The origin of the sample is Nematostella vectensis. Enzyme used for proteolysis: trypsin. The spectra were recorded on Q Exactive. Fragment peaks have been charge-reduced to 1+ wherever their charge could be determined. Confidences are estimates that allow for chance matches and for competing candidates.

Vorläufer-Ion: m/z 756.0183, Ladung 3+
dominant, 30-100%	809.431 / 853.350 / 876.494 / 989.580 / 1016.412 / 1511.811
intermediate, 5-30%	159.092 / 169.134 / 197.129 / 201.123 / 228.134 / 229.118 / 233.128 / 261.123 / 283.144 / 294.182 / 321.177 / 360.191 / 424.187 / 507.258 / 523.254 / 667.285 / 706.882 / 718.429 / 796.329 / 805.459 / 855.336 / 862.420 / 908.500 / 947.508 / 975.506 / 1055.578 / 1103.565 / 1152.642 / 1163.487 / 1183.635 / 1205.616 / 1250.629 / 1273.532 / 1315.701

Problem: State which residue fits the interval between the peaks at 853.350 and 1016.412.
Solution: The residue mass of tyrosine (Y) is 163.063, which matches the gap of 163.062.

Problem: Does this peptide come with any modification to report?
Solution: Yes. Present: carbamidomethylation on C15.

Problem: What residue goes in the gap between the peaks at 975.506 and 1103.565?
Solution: Difference 128.059, in line with glutamine (Q) (residue mass 128.059).

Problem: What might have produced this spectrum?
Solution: AKGWNTFGLQFYGEC[Carbamidomethyl]WSSK
Reliability: almost certain

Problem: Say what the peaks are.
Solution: 159.09 [immonium W] | 321.18 [y3] | 507.26 [y4] | 667.29 [y5] | 796.33 [y6] | 853.35 [y7] | 862.42 [b8] | 947.51 [a9] | 975.51 [b9] | 1016.41 [y8] | 1103.57 [b10] | 1163.49 [y9] | 1250.63 [b11] | 1273.53 [y10-H2O]